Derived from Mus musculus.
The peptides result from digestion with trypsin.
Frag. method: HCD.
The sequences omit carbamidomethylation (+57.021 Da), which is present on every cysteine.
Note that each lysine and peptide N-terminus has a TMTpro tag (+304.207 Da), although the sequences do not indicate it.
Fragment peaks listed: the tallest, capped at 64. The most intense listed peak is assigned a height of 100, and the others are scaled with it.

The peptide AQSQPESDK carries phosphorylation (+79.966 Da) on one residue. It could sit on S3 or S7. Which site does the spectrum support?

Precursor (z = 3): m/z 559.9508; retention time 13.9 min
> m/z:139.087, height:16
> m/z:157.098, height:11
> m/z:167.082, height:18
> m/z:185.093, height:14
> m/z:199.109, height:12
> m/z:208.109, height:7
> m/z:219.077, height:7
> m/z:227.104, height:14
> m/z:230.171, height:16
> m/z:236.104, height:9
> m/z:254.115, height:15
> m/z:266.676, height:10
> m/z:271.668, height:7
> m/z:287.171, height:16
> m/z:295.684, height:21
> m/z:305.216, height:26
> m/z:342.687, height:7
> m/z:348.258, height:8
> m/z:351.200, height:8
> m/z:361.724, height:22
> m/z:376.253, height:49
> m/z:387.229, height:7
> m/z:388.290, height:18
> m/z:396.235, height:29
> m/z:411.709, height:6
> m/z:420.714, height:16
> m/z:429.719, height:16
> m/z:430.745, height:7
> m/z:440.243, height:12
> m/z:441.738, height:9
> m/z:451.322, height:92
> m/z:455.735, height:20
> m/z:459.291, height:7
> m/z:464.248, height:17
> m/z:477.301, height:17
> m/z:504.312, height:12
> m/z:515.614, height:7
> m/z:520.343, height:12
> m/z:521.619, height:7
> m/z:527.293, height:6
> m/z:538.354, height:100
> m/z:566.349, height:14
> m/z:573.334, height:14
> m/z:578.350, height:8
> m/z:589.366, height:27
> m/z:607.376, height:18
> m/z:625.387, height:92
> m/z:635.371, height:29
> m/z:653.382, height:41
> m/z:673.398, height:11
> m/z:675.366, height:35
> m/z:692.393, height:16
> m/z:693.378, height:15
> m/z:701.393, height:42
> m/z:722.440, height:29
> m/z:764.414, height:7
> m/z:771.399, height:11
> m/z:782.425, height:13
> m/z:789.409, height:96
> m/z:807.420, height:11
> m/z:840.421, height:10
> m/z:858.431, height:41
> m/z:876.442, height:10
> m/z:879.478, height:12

Ion(s) y3 at 653.382, y4 at 782.425 and y5 at 879.478: match for S3, no match for S7. Site = S3; peptide = AQS[+79.9663]QPESDK.

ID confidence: confident
Fragment matches:
305.216 intact tag
348.258 a1
376.253 b1
440.243 y5^2+
451.322 y1
504.312 b2
527.293 parent-98^3+
566.349 y2
573.334 b3-98
635.371 y3-18
653.382 y3
701.393 b4-98
764.414 y4-18
782.425 y4
879.478 y5